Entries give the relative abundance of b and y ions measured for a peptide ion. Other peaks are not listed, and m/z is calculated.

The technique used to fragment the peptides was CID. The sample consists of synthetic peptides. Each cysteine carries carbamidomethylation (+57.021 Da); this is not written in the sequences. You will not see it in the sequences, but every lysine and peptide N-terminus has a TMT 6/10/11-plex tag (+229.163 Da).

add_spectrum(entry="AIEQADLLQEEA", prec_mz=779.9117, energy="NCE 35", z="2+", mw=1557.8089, peak_mz=[1340.726,1258.616,1211.683,1145.532,1083.625,1016.490,970.541,888.431,857.457,817.394,742.430,702.367,671.393,589.283,543.334,476.199,414.291,348.140,301.207], rel_int=[833,238,3096,357,5952,714,4285,595,1428,1071,4285,1548,10000,1666,1071,1428,833,595,357], label=["b(10)","y(11)","b(9)","y(10)","b(8)","y(9)","b(7)","y(8)","b(6)","y(7)","b(5)","y(6)","b(4)","y(5)","b(3)","y(4)","b(2)","y(3)","b(1)"])

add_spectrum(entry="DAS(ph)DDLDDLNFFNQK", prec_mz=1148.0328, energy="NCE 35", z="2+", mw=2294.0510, peak_mz=[1950.868,1919.790,1879.831,1791.731,1712.833,1677.688,1597.806,1530.620,1482.779,1383.551,1369.695,1269.509,1254.668,1156.424,1139.641,1041.397,1026.557,975.938,940.419,926.371,912.514,856.920,813.286,799.407,765.446,698.260,685.351,618.377,583.233,570.324,504.334,416.234,376.276,345.197], rel_int=[800,600,400,500,1801,700,5400,700,6602,800,2700,1200,10000,1100,3101,6401,3501,1100,400,1801,3401,200,3799,400,3101,1600,100,3101,300,300,1400,800,2500,1700], label=["y(14)","b(14)","y(13)","b(13)","y(12)","b(12)","y(11)","b(11)","y(10)","b(10)","y(9)","b(9)","y(8)","b(8)","y(7)","b(7)","y(6)","y(14)^2","y(13)^2","b(6)","y(5)","y(12)^2","b(5)","y(11)^2","y(4)","b(4)","y(9)^2","y(3)","b(3)","y(7)^2","y(2)","b(2)","y(1)","b(1)"])

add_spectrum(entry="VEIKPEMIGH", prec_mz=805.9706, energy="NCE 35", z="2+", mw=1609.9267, peak_mz=[1455.865,1398.843,1285.759,1282.703,1154.719,1153.660,1040.576,928.623,728.436,699.925,683.318,643.383,641.855,586.265,577.863,571.365,513.342,458.281,457.223,329.239,326.182], rel_int=[1801,900,800,800,1400,1000,1100,3101,10000,6201,2500,5498,300,2000,3601,900,900,2000,600,600,300], label=["b(9)","b(8)","b(7)","y(9)","b(6)","y(8)","y(7)","b(4)","b(9)^2","b(8)^2","y(6)","b(7)^2","y(9)^2","y(5)","b(6)^2","b(3)","b(5)^2","b(2)","y(4)","b(1)","y(3)"])

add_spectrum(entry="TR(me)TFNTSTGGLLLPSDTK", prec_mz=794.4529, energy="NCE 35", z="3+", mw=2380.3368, peak_mz=[1605.916,1492.832,1379.748,1266.664,1003.541,1002.603,953.018,895.504,890.488,889.519,863.494,851.988,803.462,776.435,749.451,746.920,690.378,679.382,633.836,605.325,592.350,576.814,477.323,445.263,388.721,376.276], rel_int=[300,200,200,200,300,500,800,200,500,1200,100,100,2700,7100,200,10000,3201,400,1400,100,200,200,800,300,800,200], label=["b(13)","b(12)","b(11)","b(10)","b(17)^2","y(7)","b(16)^2","b(15)^2","y(15)^2","y(6)","b(5)","b(14)^2","b(13)^2","y(5)","b(4)","b(12)^2","b(11)^2","y(4)","b(10)^2","b(9)^2","y(3)","b(8)^2","y(2)","y(6)^2","y(5)^2","y(1)"])

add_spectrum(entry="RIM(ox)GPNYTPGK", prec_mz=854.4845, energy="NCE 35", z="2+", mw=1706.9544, peak_mz=[1178.619,800.465,531.793,530.350], rel_int=[3333,6665,3333,10000], label=["b(8)","b(5)","y(8)^2","y(3)"])